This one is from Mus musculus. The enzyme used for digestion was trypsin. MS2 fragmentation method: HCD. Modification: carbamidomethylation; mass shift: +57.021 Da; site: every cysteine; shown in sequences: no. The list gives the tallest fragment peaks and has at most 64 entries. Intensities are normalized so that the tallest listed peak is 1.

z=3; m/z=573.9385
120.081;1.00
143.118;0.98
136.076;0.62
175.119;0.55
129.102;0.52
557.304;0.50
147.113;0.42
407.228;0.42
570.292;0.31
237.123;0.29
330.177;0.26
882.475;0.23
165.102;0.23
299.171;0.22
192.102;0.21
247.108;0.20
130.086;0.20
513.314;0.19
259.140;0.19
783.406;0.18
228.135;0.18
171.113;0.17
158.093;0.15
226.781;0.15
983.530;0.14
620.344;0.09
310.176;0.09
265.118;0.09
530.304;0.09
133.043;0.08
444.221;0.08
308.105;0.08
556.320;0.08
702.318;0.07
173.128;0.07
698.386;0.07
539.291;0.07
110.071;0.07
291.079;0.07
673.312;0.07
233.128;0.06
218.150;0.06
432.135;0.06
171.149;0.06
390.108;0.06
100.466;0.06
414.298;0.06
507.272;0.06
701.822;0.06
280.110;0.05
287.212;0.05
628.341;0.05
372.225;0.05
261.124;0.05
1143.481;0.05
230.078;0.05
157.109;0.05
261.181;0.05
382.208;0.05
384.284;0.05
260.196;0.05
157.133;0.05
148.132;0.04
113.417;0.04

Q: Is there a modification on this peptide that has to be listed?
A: No reportable modification.

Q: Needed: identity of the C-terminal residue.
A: Lysine (K)

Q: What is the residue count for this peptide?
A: Its length is 14 residues.

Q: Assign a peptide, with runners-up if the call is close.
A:
  GIFCNDDSIKYPYK (prob. 99%)

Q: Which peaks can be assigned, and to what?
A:
- 120.08: F immonium
- 129.10: y1-H2O+
- 130.09: y1-NH3+
- 133.04: C(cam) immonium
- 136.08: Y immonium
- 143.12: a2+
- 147.11: y1+
- 171.11: b2+
- 230.08: ND internal
- 233.13: YP-CO internal
- 261.12: YP internal
- 280.11: FC-CO internal
- 308.11: FC internal
- 310.18: y2+
- 390.11: CND internal
- 407.23: y3+
- 432.14: NDDS internal
- 507.27: y8++
- 570.29: y4+
- 698.39: y5+
- 701.82: y11++
- 702.32: y11++ isotope

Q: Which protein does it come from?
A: Phospholipid phosphatase 1 (Plpp1, Q61469), residues 37 to 50.

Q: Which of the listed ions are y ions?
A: y1, y2, y3, y4, y5, y8 and y11.

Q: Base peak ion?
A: The signal at m/z 120.081 is annotated F immonium: the immonium ion of phenylalanine.